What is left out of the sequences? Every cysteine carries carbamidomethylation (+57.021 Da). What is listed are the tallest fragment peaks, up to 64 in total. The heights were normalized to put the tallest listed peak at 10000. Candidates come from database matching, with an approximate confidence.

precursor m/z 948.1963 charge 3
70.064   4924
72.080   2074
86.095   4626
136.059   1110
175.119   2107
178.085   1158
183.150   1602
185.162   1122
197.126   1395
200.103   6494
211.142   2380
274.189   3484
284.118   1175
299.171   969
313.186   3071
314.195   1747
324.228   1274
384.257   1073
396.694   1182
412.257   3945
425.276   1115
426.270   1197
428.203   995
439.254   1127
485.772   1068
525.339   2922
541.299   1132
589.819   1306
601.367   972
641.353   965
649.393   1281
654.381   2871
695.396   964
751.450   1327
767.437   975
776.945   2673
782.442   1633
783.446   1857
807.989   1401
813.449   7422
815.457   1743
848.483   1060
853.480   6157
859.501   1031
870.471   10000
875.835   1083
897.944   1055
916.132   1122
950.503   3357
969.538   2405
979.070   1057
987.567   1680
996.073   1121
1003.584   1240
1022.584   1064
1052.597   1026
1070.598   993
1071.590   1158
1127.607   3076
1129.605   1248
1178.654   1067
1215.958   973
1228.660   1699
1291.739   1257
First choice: AQLVIEGAAPVELPILTGTVGPDVIDVR (high)
Mods: none | Precursor error: -6.4 ppm | Cleavages seen: 18 of 27 | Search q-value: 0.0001 | Protein: Citrate synthase (gltA, A0ABR6V112) | Residues: 6-33 | Precursor neutral mass: 2841.567 Da | Residues the ladder does not order: A1-Q2, G7-A8, P10-E12, P14-L16, P22-D23, V24-D26
Matched peaks: 70.064 -> imm(P), 72.080 -> imm(V), 86.095 -> imm(L/I), 175.119 -> y_1, 200.103 -> b_2, 274.189 -> y_2, 313.186 -> b_3, 324.228 -> int(LPI), 412.257 -> b_4, 425.276 -> int(PILT), 439.254 -> int(PVEL), 525.339 -> b_5, 601.367 -> y_5, 649.393 -> int(PVELPI), 654.381 -> b_6, 767.437 -> y_15-H2O++, 782.442 -> b_8, 813.449 -> y_7, 853.480 -> b_9, 870.471 -> y_8, 969.538 -> y_9, 1022.584 -> y_20-NH3++, 1070.598 -> y_10, 1127.607 -> y_11, 1178.654 -> b_12, 1228.660 -> y_12, 1291.739 -> b_13

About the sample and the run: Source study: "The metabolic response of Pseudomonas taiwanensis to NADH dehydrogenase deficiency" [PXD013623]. The sample is from Pseudomonas taiwanensis. Recorded for this sample: strain: VLB120; material: cells. The digesting enzyme was trypsin. Mass spectrometer used: 6550 iFunnel Q-TOF LC/MS.